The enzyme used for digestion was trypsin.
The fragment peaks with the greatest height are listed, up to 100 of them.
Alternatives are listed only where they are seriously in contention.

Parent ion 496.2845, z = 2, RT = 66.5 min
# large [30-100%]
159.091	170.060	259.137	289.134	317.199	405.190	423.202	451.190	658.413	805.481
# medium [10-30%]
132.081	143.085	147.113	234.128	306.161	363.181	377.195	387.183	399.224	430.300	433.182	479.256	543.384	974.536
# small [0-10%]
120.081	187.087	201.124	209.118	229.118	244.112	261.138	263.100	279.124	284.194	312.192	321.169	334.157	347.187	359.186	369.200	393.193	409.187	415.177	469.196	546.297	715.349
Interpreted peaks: {"y1": 147.11, "y4": 430.30, "y5": 543.38, "y6": 658.41, "y7": 805.48, "b2": 334.16, "a2": 306.16, "int ILG": 284.19, "int DILG": 399.22, "imm. F": 120.08, "imm. W": 159.09}
Sequences that fit:
* WFDILGIK | very strong
Formula: C50H74N10O11; Monoisotopic mass: 990.5539 Da; Matched intensity: 33%; Backbone bonds with an ion: 5 of 7; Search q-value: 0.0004